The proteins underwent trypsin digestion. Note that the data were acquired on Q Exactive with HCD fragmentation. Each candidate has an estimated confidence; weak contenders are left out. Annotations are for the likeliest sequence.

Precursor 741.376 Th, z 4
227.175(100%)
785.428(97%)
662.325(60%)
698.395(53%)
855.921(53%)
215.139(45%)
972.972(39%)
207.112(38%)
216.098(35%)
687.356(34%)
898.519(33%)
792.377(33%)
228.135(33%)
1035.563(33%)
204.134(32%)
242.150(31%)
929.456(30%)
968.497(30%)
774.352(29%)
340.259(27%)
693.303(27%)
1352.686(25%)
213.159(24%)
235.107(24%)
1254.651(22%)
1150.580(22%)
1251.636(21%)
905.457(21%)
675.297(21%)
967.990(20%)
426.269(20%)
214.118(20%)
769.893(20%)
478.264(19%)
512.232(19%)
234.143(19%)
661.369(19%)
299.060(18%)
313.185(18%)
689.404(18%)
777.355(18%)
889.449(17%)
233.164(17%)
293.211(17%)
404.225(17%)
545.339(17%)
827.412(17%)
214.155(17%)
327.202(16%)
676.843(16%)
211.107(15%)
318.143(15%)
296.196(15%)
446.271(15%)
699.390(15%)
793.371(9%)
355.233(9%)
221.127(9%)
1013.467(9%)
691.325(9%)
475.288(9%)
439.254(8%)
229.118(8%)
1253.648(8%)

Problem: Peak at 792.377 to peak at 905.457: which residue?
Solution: The gap comes to 113.080. The residue that fits is leucine or isoleucine (L/I), residue mass 113.084.

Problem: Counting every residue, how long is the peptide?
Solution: 28 amino acid residues.

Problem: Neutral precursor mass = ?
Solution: The calculation (m/z − 1.00728) × 4 returns 2961.475 Da.

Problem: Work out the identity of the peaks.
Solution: y7 = 698.40, y8 = 785.43, y9 = 898.52, y10 = 1035.56, y11 = 1150.58, y12 = 1251.64, y13 = 1352.69, y13 2+ = 676.84, y15 2+ = 769.89, y16 2+ = 827.41, y17 2+ = 855.92, y18 2+ = 929.46, y19 2+ = 972.97, b2 = 215.14, b6 = 693.30, b7 = 792.38, b8 = 905.46, b5-H2O = 512.23, b6-H2O = 675.30, b7-H2O = 774.35, internal AY-CO = 207.11, internal VL = 213.16, internal LL = 227.18, internal NI = 228.14, internal AY = 235.11

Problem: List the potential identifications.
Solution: TIEDAYVLLSFGDSVTTDHISPAGNIAR
Estimated confidence: very high